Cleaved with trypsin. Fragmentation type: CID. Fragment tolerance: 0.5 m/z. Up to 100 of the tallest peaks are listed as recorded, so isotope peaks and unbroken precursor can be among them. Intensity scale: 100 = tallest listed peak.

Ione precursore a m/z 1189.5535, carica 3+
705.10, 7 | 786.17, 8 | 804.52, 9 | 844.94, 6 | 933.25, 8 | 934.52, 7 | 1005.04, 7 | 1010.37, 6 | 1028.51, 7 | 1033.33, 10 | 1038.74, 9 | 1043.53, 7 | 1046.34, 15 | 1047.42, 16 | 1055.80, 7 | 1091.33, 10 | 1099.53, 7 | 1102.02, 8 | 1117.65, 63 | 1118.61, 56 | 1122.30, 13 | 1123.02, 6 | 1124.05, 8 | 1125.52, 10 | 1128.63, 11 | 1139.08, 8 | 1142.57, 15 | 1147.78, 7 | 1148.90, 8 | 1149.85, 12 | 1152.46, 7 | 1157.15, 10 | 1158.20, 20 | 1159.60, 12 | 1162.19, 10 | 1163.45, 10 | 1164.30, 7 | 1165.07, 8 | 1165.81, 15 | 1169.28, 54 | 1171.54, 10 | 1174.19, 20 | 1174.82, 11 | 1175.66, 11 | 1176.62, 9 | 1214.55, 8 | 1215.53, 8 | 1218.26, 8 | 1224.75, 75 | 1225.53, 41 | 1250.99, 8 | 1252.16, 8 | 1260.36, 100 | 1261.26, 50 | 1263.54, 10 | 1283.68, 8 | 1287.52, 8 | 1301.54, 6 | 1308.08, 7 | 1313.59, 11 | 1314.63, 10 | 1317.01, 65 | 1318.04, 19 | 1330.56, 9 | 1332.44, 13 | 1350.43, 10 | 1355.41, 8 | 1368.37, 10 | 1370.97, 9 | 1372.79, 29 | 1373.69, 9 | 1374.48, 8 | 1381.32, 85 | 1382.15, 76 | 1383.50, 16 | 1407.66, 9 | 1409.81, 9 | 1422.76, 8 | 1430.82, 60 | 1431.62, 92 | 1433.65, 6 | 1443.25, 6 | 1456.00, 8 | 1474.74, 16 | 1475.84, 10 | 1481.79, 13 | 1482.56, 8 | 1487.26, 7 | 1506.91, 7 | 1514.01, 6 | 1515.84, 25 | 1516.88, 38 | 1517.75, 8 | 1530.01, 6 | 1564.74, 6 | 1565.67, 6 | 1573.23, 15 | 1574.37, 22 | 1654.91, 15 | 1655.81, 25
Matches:
1. AGQYDGLVELATICALCNDSSLDFNETKGVYEK (prob. 0.90)
PTMs: none; Calculated monoisotopic mass: 3565.6593 Da; Precursor error: -5.8 ppm; Intensity explained: 19%; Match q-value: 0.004; Observed mass: 3565.639 Da
Fragment annotation:
ion	m/z
y(10)	1214.55
y(26)^2	1431.62
y(28)^2	1516.88
y(29)^2	1574.37
y(30)^2	1655.81
b(8)	804.52
b(9)	933.25
b(10)	1046.34
b(11)	1117.65
b(30)^2	1564.74
b(10)-H2O	1028.51
b(11)-H2O	1099.53
b(13)-H2O	1313.59
b(27)^2 or y(26)-H2O^2	1422.76
b(13)-H2O+i	1314.63